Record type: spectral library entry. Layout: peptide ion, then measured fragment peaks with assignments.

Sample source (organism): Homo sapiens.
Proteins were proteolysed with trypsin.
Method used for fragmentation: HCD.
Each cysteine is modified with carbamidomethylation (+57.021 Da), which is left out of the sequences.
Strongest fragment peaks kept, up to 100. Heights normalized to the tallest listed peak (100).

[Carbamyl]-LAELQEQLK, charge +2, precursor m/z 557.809
84.045|4 (immonium E-H2O),84.081|7 (immonium K-NH3),86.097|100 (immonium L/I),97.065|5,102.055|5 (immonium E),
103.062|4,110.072|12,113.060|3,114.092|4,120.081|44,
123.081|11,125.097|3,126.055|4,127.140|3,129.102|50 (a1),
130.086|4 (y1-NH3),136.076|10,138.892|3,139.075|5,147.113|24 (y1),
151.113|3,155.107|3,157.097|54 (b1),157.134|13,167.071|3,
167.106|4,169.086|12,173.129|22,175.119|6,179.106|3,
181.098|5,183.150|4,185.128|12,187.107|3,187.143|6,
197.129|6,197.895|3,201.087|21,201.123|32,203.066|28,
209.092|17,215.139|19,225.111|3,225.361|3,228.134|26 (b2),
229.142|27,232.077|4,242.720|3,243.134|18,244.093|4,
251.127|4,260.197|6 (y2),262.152|5,263.103|4,269.136|4,
283.153|3,313.164|15,314.173|11 (y5-H2O^2),314.208|5,315.207|3,
330.186|3,332.125|4,344.182|5,350.134|36,357.178|27 (b3),
379.143|4,388.252|3 (y3),443.248|5,461.287|4,474.303|12,
487.239|4,489.268|7,493.294|3,517.297|6 (y4),523.256|4,
525.653|24,525.913|4,525.986|19,526.318|5,540.210|5,
573.374|22,602.348|4,628.328|5 (y5-NH3),645.356|18 (y5),672.441|29,
739.446|17,758.438|35 (y6),801.479|25,887.484|39 (y7),888.476|14,
914.556|17,958.520|36 (y8)
Estimated confidence: 99%

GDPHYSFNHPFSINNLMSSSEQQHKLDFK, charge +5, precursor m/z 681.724
101.071|7 (immonium Q),102.055|6 (immonium E),104.053|17 (immonium M),110.072|10 (immonium H),120.081|46 (immonium F),
129.102|21 (y1-H2O),130.086|5 (y1-NH3),136.076|38 (immonium Y),137.116|16,143.118|6,
147.113|14 (y1),157.133|5,159.092|9,169.133|6,173.128|27 (int. SI-CO),
185.128|7,185.165|5,187.144|10,199.180|45,200.139|5 (int. IN-CO),
201.123|17 (int. SI),213.087|5 (int. DP),215.139|8,227.175|46,228.134|7 (int. IN),
229.093|7 (int. NN),235.121|13 (int. PH),249.160|9,294.181|53 (y2),300.171|6,
340.260|8,407.165|5 (b4),409.209|8 (y3),438.218|13,522.297|8 (y4),
568.281|9,570.225|6 (b5),576.925|7,598.767|5,599.270|7,
603.346|9,630.326|14 (y10^2),634.328|6,636.287|6,655.308|8,
664.314|7,664.829|7 (y11-H2O^2),673.331|11 (int. PFSINN),673.840|23 (y11^2),677.344|7,
684.789|10 (b12-H2O^2),689.379|9,693.795|21 (b12^2),708.349|10 (y12-H2O^2),717.355|100 (y12^2),
721.350|39,736.348|7,741.331|16 (b13-H2O^2),750.335|15 (b13^2),756.359|6,
764.363|9,768.364|6,769.846|8,770.344|11,773.871|13 (y13-H2O^2),
774.369|14 (y13-NH3^2),778.359|46,782.875|86 (y13^2),785.402|6,786.881|18,
788.463|9,802.404|6,807.360|41 (b14^2),825.961|5,826.405|6,
828.439|9,829.424|7,834.898|9,835.400|12,836.388|24,
839.416|12 (y14^2),846.434|9,850.389|7,855.870|11 (b15-NH3^2),864.382|68 (b15^2),
875.431|14,878.411|10,881.391|7,883.382|8,894.425|5,
907.440|6,912.413|11 (b16-NH3^2),920.926|17 (b16^2),1022.468|34,1055.443|12 (b9),
1135.551|32,1140.530|11,1164.590|17,1172.528|7,1271.573|9
Estimated confidence: 99%

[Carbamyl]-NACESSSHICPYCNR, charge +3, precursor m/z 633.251
133.043|28 (immonium C(cam)),136.075|14 (immonium Y),140.134|5,141.066|10,147.112|10,
157.133|9,158.056|72 (b1),158.092|35 (y1-NH3),159.113|10,173.091|11,
175.119|37 (y1),184.071|8,185.165|10,186.088|13,187.108|6,
187.143|6,189.087|6,199.071|9,212.067|11 (b2-NH3),213.087|6,
228.184|5,229.093|95 (b2),231.641|6,233.129|7,238.084|6,
244.128|7,246.121|9,252.135|6,252.612|7,258.147|7,
273.223|6,281.088|24,312.129|8 (int. SSH),361.118|8 (int. ACE),372.098|6 (b3-NH3),
399.169|9,410.131|7,447.234|9,448.250|11,495.759|7,
548.275|12,551.552|9,552.280|10,552.943|7,557.558|10,
558.332|10,560.250|31 (y8^2),604.267|10,607.303|23,610.803|14,
612.257|7 (y4),615.256|8,623.279|13,623.783|29,641.370|14,
647.284|30 (y10^2),672.280|8,690.793|68 (y11^2),691.294|71 (y11^2 isotope),692.276|9 (y5-NH3),
709.310|100 (y5),740.831|9,746.318|36,746.807|47 (y12-NH3^2),755.314|94 (y12^2),
777.390|12,801.324|14,835.330|83 (y13^2),842.857|10,843.879|8,
844.373|12,851.415|8,864.394|10,869.340|88 (y6),870.854|78 (y14^2),
871.342|65,875.838|14,961.350|10,982.426|41 (y7),1218.552|8,
1418.833|7
Estimated confidence: 99%

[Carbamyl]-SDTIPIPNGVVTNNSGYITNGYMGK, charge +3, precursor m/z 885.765
183.149|13 (int. IP-CO),189.087|3,199.180|5,201.379|2,204.134|9 (y2),
211.143|5 (int. IP),212.104|3 (int. PN),214.119|2,215.138|4 (int. TI),227.176|3,
228.062|4 (b2-H2O),244.141|3,244.166|3,258.107|3,269.122|3 (int. PNG),
284.196|3,286.103|12,301.115|4,303.093|3,319.125|11 (a3),
329.109|100 (b3-H2O),335.174|4 (y3),341.222|3,347.120|57 (b3),368.193|16 (int. PNGV),
376.163|3,442.193|55 (b4-H2O),460.204|13 (b4),468.256|3,555.258|4 (y5),
556.973|3,578.327|4 (int. PIPNGV),648.321|3,649.318|3,669.309|6,
677.401|4,759.642|5,759.761|5,764.127|3,770.348|17 (y7),
804.325|3,809.432|3,832.389|3,848.385|3,850.406|5 (y16-H2O^2),
857.131|3,863.452|3,866.664|4,879.091|4,883.431|10 (y8),
932.450|4,944.507|4,949.465|4,976.466|4,984.477|5,
984.962|15 (y19-NH3^2),993.471|69 (y19^2),1021.487|4,1042.479|5,1046.490|4 (y9),
1050.014|4 (y20^2),1064.508|5,1090.036|6 (y21-NH3^2),1090.526|12,1098.542|35 (y21^2),
1103.516|11 (y10),1120.550|5,1190.558|5 (y11),1191.558|13,1198.582|10,
1296.644|4,1304.592|5 (y12),1305.622|4,1418.635|4 (y13),1519.673|17 (y14),
1545.661|5,1618.755|10 (y15),1619.748|12 (y15 isotope)
Estimated confidence: 99%